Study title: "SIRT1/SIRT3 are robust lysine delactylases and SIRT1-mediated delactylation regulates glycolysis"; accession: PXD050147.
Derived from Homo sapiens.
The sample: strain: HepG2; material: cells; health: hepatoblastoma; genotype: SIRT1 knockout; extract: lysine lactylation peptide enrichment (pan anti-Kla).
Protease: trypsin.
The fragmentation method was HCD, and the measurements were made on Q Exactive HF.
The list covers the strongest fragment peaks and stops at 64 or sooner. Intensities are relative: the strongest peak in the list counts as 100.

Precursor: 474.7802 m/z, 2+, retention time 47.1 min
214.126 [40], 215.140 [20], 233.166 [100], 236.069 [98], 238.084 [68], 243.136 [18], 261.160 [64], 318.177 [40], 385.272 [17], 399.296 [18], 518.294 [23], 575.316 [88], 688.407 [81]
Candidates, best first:
1. FLIGK[Lactyl]GGGK [65%]
2. FLIGKGGGK[Lactyl] [5%]
Measured neutral mass: 947.546 Da
Matched peaks for the leading candidate: a2 233.17; b2 261.16; y4 318.18; y5 518.29; y6 575.32; b6 688.41